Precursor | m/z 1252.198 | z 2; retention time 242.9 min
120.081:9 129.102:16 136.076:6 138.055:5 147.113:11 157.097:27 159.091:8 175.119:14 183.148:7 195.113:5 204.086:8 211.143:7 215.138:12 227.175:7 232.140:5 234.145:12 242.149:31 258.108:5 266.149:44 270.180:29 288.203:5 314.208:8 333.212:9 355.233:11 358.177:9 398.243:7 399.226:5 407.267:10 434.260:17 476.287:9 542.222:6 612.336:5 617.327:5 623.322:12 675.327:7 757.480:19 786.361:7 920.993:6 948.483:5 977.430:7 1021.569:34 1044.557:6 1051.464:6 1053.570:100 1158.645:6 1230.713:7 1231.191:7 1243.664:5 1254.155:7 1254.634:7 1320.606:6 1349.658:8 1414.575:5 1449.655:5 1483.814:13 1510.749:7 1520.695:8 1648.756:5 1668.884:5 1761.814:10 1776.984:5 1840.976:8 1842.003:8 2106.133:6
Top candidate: (+43.01)-LLQPPAPIM(+15.99)PLDTNWPLLTVSK
Assignment confidence: 0.85
Mods: carbamylation on the N-terminus and oxidation on M9
Backbone bonds with an ion: 11 of 21
Neutral mass: 2502.381 Da
Ion assignments: 1053.570 y19^2+; 266.149 int PPA; 1021.569 y19-CH4SO^2+; 242.149 int LQ; 270.180 b2; 157.097 b1; 757.480 y7; 434.260 y4; 129.102 a1; 1483.814 y13; 234.145 y2; 215.138 int LT; 623.322 int PPAPIM(+15.99); 147.113 y1; 333.212 y3; 358.177 int PIM(+15.99); 476.287 int PPAPI; 159.091 immonium W; 1840.976 y16; 314.208 int LTV; 183.148 int PI-CO; 398.243 b3; 211.143 int PI; 227.175 int LL; 1158.645 y10; 2106.133 y19; 920.993 y16^2+; 1044.557 y19-H2O^2+; 195.113 int PP; 1243.664 precursor-NH3^2+; 1776.984 y16-CH4SO

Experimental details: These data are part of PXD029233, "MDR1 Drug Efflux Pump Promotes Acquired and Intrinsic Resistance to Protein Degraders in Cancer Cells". The origin of the sample is Homo sapiens. Recorded for this sample: strain: SUM159; material: cancer cells; resistance: MZ1-resistant; extract: total proteome. Protease: trypsin. The method of fragmentation was HCD.